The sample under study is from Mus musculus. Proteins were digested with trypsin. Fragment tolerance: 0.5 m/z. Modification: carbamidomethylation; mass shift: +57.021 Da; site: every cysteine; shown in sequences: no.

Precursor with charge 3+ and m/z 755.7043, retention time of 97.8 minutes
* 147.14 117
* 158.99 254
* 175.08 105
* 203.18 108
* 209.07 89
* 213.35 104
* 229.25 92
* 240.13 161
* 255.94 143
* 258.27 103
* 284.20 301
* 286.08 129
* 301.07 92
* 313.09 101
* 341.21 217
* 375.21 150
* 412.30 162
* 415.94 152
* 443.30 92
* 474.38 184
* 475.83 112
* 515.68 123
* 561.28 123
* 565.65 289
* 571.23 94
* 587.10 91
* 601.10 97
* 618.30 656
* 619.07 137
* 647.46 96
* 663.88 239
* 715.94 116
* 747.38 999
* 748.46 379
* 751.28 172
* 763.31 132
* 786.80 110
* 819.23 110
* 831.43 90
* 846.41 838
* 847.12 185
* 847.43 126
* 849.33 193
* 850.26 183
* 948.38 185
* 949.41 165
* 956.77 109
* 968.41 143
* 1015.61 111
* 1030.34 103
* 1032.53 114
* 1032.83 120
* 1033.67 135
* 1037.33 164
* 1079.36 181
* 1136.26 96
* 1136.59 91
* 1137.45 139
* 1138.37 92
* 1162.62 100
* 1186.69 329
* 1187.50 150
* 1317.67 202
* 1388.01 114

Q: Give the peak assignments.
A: 175.08 y1 +R | 375.21 y3 +VT | 474.38 y4 +V | 561.28 y5 +S | 618.30 y6 +G | 747.38 y7 +E | 846.41 y8 +V | 1032.53 y9 +W | 1186.69 y11 +GP | 1317.67 y12 +M | 849.33 b8 | 948.38 b9 +V | 1079.36 b10 +M | 1136.59 b11 +G | 831.43 b8-H2O | 158.99 imm W | 748.46 y7 M+1 | 1187.50 y11 M+1

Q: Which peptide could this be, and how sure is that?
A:
  TSCEKGSVVMGPWVEGSVVTR [0.99]